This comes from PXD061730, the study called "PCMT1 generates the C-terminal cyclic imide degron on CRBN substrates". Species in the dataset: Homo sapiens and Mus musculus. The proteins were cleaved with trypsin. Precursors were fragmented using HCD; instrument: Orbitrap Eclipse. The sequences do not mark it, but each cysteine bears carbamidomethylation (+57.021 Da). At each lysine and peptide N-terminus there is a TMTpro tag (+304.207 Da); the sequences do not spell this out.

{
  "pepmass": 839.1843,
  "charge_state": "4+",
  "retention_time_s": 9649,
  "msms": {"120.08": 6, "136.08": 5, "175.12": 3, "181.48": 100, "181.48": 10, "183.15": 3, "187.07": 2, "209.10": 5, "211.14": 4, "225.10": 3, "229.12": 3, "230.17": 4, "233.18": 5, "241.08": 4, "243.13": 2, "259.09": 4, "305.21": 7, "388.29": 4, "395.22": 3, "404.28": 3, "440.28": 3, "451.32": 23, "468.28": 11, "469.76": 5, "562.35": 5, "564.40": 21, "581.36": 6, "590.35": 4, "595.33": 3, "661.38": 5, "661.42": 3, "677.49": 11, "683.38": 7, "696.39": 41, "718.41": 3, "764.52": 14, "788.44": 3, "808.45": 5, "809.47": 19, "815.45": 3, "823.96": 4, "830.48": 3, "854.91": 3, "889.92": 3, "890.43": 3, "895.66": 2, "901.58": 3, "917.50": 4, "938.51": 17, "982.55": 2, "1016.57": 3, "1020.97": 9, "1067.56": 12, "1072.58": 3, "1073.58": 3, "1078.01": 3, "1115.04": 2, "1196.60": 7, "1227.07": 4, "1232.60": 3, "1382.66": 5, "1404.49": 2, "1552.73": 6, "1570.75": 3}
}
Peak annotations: [(696.39, "b3"), (451.32, "y1"), (564.40, "y2"), (809.47, "b4"), (938.51, "b5"), (764.52, "y4"), (1067.56, "b6"), (468.28, "b1"), (677.49, "y3"), (1020.97, "b15++"), (1196.60, "b7"), (305.21, "cleaved tag"), (120.08, "immonium F"), (581.36, "b2"), (1552.73, "b11-H2O"), (136.08, "immonium Y"), (209.10, "HA internal"), (1382.66, "b9"), (259.09, "EE internal"), (241.08, "EE-H2O internal"), (823.96, "y12++"), (1227.07, "b19++"), (890.43, "b13++ M+1"), (440.28, "a1"), (1570.75, "b11"), (815.45, "y12-NH3++"), (595.33, "y13+++"), (229.12, "LD internal"), (788.44, "y11++"), (225.10, "HS internal"), (889.92, "b13++"), (901.58, "y5"), (243.13, "LE internal"), (187.07, "AD internal")]
Likeliest peptide: YLDLEEEADSTHAFDLGQNHSIIK (confidence 0.99)
Chemical formula: C136[13C]14H231N33[15N]4O49 | Calculated monoisotopic mass: 3352.7072 Da | Matched intensity: 57% | Backbone bonds with an ion: 17 of 23 | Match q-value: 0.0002 | Source protein: BAG family molecular chaperone regulator 5 (Bag5, Q8CI32) | Precursor neutral mass: 3352.708 Da